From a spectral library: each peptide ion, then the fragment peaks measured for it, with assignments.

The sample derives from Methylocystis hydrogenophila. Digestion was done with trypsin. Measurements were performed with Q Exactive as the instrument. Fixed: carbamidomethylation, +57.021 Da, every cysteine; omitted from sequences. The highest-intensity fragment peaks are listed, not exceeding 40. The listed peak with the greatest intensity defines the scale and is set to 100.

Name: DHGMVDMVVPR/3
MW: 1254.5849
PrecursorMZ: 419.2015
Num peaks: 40
88.040 10 a(1)
104.053 50 Imm-M
110.072 9 Imm-H
120.081 11
129.103 5
136.076 7
171.149 12
175.119 49 y(1)
187.108 10
199.181 5
201.123 6
203.121 6 internal MV-CO
219.080 6
225.098 5 a(2)
231.116 5 internal MV
253.093 42 b(2)
255.145 24 y(2)-NH3
272.172 74 y(2)
305.687 8
306.180 9
310.115 31 b(3)
354.212 5 y(3)-NH3
371.240 100 y(3)
413.161 8 a(4)
441.155 28 b(4)
470.309 79 y(4)
540.223 19 b(5)
601.349 18 y(5)
609.334 5
611.357 5
620.213 5
637.237 6 b(6)-H2O
655.250 71 b(6)
680.284 7
710.294 5
716.377 8 y(6)
751.431 5
758.293 5 a(7)
786.291 27 b(7)
885.360 6 b(8)
Assignment confidence: 0.99

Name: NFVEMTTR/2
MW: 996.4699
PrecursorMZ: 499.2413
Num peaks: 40
70.066 9
72.082 30 Imm-V
84.081 8
86.097 44
87.056 8 a(1)
88.040 22
110.072 6
120.081 56 Imm-F
129.102 8
130.065 9
136.076 10
143.118 11
147.113 5
171.113 7
175.087 9
175.119 14 y(1)
177.102 12
183.078 9
205.097 7
217.097 17
219.149 10
234.124 100 a(2)
262.119 32 b(2)
276.167 5 y(2)
302.150 5
347.168 8
361.188 13 b(3)
377.216 10 y(3)
460.253 8
471.292 8
508.255 25 y(4)
573.334 6
619.287 9 y(5)-H2O
637.297 69 y(5)
713.274 8
721.339 5
736.365 78 y(6)
815.461 8
826.358 6
893.419 19
Assignment confidence: 0.99

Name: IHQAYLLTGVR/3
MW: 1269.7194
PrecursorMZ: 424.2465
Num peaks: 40
110.072 28 Imm-H
115.087 6
120.081 22
129.102 22
130.086 7
136.076 67 Imm-Y
147.113 8
158.092 6 y(1)-NH3
159.092 10
173.128 10
175.119 36 y(1)
187.144 7
199.180 32 internal LL-CO
201.123 12
204.135 6
227.175 7 internal LL
249.159 9
251.150 23 b(2)
266.123 7 internal HQ
293.160 16
331.209 38 y(3)
363.166 8 internal QAY
365.155 8
379.209 17 b(3)
432.256 100 y(4)
448.229 18
450.245 32 b(4)
464.233 6
500.226 8 internal HQAY
527.331 17 y(5)-H2O
545.341 51 y(5)
554.802 8
585.316 11 a(5)
613.309 44 b(5)
619.322 13
620.326 29
640.417 6 y(6)-H2O
658.424 8 y(6)
726.394 23 b(6)
733.409 10
Assignment confidence: 0.99